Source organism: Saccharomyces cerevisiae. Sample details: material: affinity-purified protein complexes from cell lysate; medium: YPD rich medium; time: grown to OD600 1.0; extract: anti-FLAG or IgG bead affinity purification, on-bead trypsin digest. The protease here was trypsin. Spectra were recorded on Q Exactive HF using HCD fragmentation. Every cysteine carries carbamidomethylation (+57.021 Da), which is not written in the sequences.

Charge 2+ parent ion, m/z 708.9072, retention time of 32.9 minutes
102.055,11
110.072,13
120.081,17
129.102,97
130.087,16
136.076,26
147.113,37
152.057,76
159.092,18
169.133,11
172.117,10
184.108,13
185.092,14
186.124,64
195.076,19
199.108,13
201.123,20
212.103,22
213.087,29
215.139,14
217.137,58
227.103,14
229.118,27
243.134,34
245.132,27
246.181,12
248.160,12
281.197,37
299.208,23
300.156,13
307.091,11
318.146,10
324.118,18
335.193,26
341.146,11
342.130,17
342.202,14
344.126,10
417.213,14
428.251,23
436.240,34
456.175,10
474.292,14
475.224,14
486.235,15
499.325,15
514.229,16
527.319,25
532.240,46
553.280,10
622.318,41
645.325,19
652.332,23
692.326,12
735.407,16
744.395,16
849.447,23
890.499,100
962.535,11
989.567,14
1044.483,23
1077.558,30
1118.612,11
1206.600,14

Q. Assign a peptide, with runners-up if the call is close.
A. GKLEVPGYVDIVK (near certain)

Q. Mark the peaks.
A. 102.06 -> E immonium; 129.10 -> y1-H2O; 130.09 -> y1-NH3; 136.08 -> Y immonium; 147.11 -> y1; 186.12 -> b2; 246.18 -> y2; 281.20 -> b3-H2O; 299.21 -> b3; 318.15 -> internal PGY; 342.20 -> internal LEV; 417.21 -> internal VPGY; 428.25 -> b4; 474.29 -> y4; 499.33 -> a5; 527.32 -> b5; 532.24 -> internal PGYVD; 645.33 -> internal PGYVDI; 890.50 -> y8; 989.57 -> y9; 1118.61 -> y10